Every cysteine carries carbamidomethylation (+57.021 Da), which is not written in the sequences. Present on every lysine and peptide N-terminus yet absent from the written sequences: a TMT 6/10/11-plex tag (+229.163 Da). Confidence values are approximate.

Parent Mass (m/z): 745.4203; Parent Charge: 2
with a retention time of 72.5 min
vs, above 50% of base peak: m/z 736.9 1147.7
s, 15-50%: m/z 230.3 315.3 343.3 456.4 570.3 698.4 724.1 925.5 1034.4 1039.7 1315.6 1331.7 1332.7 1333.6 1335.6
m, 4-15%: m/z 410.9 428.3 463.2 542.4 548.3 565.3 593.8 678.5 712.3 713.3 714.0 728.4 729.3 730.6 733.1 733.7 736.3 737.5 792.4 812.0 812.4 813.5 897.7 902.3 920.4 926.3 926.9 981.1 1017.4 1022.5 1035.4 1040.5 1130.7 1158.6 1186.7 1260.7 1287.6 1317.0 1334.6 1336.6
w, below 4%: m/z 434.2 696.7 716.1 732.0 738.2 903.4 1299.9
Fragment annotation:
y4	565.3
y5	678.5
y6	792.4
y7	920.4
y8	1034.4
y9	1147.7
b1	343.3
b2	456.4
b3	570.3
b4	698.4
b5	812.4
b6	925.5
b7	1039.7
b8	1186.7
b9	1315.6
y3-17	434.2
y4-17	548.3
y7-18	902.3
y8-17	1017.4
b7-17	1022.5
a1	315.3
a2	428.3
a3	542.4
a8	1158.6
p-18(2+)	736.9
b5 isotope	813.5
b6 isotope	926.3
y8 isotope	1035.4
b7 isotope	1040.5
Best hit: IINQNLNFER
Chance of being right: 99%
Chemical formula: C63[13C]4H109N18[15N]O19 | Calculated mass: 1488.8252 Da | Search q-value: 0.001 | Source protein: threonine--tRNA ligase (thrS, B1X5R5) | Protein positions: 83-92

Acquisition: Source species: Paulinella chromatophora. Spatial proteomics (LOPIT-DC) of the amoeba Paulinella chromatophora to map protein localisation, including the recently acquired photosynthetic chromatophore organelle. Four independent cultures were lysed and fractionated by differential ultracentrifugation into 10 fractions plus whole cell lysate, which were TMT-labelled and pooled per replicate. Recorded for this sample: material: cells; channels: 10 differential centrifugation fractions plus whole cell lysate. Digestion of the proteins employed trypsin. Spectra from Orbitrap Fusion Lumos, fragmentation method CID. Expect fragment mass errors of up to 0.5 m/z.